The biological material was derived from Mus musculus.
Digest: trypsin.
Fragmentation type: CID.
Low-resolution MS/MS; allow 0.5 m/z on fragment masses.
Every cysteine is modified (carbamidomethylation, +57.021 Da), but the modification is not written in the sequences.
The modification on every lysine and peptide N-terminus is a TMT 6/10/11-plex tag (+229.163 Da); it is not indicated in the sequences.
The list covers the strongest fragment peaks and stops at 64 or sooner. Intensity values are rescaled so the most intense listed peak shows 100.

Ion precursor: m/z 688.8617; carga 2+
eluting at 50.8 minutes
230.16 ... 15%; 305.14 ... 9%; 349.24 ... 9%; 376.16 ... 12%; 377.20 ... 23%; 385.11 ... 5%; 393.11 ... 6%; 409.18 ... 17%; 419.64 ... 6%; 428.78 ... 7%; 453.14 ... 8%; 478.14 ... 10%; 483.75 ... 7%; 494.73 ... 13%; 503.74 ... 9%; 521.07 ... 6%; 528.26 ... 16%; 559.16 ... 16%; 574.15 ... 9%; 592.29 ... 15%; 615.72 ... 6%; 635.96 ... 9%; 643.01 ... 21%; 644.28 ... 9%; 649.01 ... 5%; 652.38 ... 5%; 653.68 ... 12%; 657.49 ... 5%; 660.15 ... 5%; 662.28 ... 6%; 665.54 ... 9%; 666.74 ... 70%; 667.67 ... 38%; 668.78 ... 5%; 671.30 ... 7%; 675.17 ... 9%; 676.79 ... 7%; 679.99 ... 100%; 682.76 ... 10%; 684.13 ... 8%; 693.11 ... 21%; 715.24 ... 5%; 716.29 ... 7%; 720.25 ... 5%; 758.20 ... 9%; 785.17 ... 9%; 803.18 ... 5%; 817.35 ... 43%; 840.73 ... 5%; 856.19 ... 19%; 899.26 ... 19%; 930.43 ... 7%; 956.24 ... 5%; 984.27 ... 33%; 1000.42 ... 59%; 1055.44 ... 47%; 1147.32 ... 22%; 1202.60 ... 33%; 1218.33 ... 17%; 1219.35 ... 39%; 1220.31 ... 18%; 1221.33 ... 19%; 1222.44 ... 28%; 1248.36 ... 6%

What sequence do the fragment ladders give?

The precursor has m/z 688.8617 and charge 2+, which gives a neutral mass of 1375.709 Da.

y series, C-terminal end first, starting from the mass of water plus a proton (19.018):
y? 393.11: +374.09 = a gap (residues unknown)
y? 521.07: +127.96 = Q
y? 684.13: +163.06 = Y
y? 785.17: +101.04 = T
y? 899.26: +114.09 = N
y? 1000.42: +101.16 = T
Interval from the last y ion to the full peptide (MH+): 376.30 = F with the terminal +229.16

The b-ion series, read from the N-terminus, with a start of 1.007 (one proton):
b1 377.20: +376.19 = F with the terminal +229.16
b2 478.14: +100.94 = T
b3 592.29: +114.15 = N
b4 693.11: +100.82 = T
b5 856.19: +163.08 = Y
b6 984.27: +128.08 = Q
b7 1055.44: +71.17 = A
b8 1202.60: +147.16 = F
Subtract the last b ion from the whole peptide (MH+, less water): 156.11 = R

The peptide FTNTYQAFR is the match, with a theoretical mass of 1375.709 Da.

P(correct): 99%
Assigned peaks: y3 at 393.11, y4 at 521.07, y5 at 684.13, y6 at 785.17, y7 at 899.26, y8 at 1000.42, b1 at 377.20, b2 at 478.14, b3 at 592.29, b4 at 693.11, b5 at 856.19, b6 at 984.27, b7 at 1055.44, b8 at 1202.60, y2-NH3 at 305.14, y3-NH3 at 376.16, b3-H2O at 574.15, b4-H2O at 675.17, a1 at 349.24, p-H2O++ at 679.99